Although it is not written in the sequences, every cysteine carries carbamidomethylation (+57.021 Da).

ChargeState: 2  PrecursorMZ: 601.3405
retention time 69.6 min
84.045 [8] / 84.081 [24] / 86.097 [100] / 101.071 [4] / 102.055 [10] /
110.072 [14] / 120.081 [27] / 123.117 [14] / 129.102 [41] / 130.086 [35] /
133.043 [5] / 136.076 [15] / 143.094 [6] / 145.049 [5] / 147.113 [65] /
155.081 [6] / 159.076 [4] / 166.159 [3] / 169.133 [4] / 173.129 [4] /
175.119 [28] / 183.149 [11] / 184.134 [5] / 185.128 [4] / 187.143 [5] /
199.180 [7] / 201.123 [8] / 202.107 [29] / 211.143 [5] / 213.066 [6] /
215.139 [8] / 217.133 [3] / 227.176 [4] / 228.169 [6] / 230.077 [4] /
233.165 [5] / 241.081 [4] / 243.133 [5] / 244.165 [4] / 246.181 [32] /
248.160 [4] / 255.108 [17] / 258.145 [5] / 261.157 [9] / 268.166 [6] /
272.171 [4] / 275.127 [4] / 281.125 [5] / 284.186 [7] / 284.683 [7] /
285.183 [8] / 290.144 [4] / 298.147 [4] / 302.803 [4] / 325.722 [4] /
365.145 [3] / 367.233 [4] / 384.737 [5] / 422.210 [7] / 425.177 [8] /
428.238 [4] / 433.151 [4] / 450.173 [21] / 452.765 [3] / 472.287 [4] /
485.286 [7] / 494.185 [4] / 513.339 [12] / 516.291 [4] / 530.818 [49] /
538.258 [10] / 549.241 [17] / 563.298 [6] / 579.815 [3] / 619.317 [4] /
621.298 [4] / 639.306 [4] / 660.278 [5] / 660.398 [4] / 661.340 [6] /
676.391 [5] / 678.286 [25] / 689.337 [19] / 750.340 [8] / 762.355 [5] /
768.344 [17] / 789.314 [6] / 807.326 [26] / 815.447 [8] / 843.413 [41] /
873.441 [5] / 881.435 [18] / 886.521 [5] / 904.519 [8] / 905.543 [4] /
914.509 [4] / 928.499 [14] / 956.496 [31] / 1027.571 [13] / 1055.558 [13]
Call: (+26)-DRPFFPGLVK
Assignment confidence: 0.80
Peak identities: 86.10 = L/I immonium | 147.11 = y1 | 530.82 = y9^2 | 843.41 = b7 | 129.10 = y1-H2O | 130.09 = y1-NH3 | 246.18 = y2 | 956.50 = b8 | 120.08 = F immonium | 84.08 = K-NH3 immonium | 689.34 = b5 | 928.50 = a8 | 1027.57 = a9 | 1055.56 = b9 | 513.34 = y5 | 904.52 = y8 | 422.21 = b7^2 | 268.17 = int PGL | 661.34 = a5 | 228.17 = y2-H2O | 281.13 = b2-NH3 | 298.15 = b2 | 660.40 = y6 | 367.23 = int PGLV | 452.77 = y8^2

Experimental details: The biological source of the sample is Mus musculus. Protein cleavage by trypsin. MS2 fragmentation method: HCD.